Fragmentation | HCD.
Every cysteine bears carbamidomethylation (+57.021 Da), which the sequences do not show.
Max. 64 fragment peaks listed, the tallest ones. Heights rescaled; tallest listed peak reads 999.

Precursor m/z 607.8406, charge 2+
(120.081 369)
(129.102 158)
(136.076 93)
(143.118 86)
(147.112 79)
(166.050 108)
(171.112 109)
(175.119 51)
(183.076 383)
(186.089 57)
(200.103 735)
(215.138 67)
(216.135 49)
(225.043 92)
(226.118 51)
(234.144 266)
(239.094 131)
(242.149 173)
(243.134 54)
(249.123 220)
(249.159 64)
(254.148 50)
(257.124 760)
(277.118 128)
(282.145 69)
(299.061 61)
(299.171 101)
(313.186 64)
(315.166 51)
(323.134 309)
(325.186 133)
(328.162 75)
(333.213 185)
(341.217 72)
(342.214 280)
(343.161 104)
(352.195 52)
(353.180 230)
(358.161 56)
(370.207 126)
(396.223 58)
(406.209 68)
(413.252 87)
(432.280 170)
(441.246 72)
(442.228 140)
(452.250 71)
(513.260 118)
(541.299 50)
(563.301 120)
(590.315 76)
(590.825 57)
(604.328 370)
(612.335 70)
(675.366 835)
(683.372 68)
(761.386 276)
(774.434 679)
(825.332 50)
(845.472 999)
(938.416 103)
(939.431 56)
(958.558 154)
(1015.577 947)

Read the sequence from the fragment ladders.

Precursor m/z = 607.8406, charge = 2+, neutral mass = 1213.667 Da.

y ladder (C-terminus first), start = water + proton (19.018):
y1 147.112: +128.094 = K
y2 234.144: +87.032 = S
y3 333.213: +99.069 = V
y4 432.280: +99.067 = V
y6 604.328: +172.048 = perhaps D + G (order unknown)
y7 675.366: +71.038 = A
y8 774.434: +99.068 = V
y9 845.472: +71.038 = A
y10 958.558: +113.086 = L/I
y11 1015.577: +57.019 = G
The whole peptide (MH+) lies 199.10 above the last y ion, matching perhaps A + Q (order unknown)

b ions read from the N-terminal end; the starting point is a proton (1.007):
b2 200.103: +199.096 = perhaps A + Q (order unknown)
b3 257.124: +57.021 = G
b4 370.207: +113.083 = L/I
b5 441.246: +71.039 = A

Together the steps give [199.096 Da]GLAVA[172.048 Da]VVSK, with each open stretch written as its mass. Each L may be isoleucine.

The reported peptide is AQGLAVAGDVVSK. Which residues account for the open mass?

Gap 199.096 -> AQ (199.096)
Gap 172.048 -> GD (172.048)
The whole peptide comes to 1213.667 Da, against 1213.667 measured.

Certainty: almost certain, 99%
Fragment assignments:
m/z 129.102: y1-H2O
m/z 143.118: int. GL-CO
m/z 147.112: y1
m/z 171.112: int. GL
m/z 183.076: b2-NH3
m/z 200.103: b2
m/z 216.135: y2-H2O
m/z 234.144: y2
m/z 242.149: int. GLA
m/z 257.124: b3
m/z 299.171: int. QGL
m/z 333.213: y3
m/z 341.217: int. GLAV
m/z 342.214: a4
m/z 343.161: int. VAGD
m/z 352.195: b4-H2O
m/z 353.180: b4-NH3
m/z 370.207: b4
m/z 413.252: a5
m/z 432.280: y4
m/z 441.246: b5
m/z 604.328: y6
m/z 675.366: y7
m/z 774.434: y8
m/z 845.472: y9
m/z 958.558: y10
m/z 1015.577: y11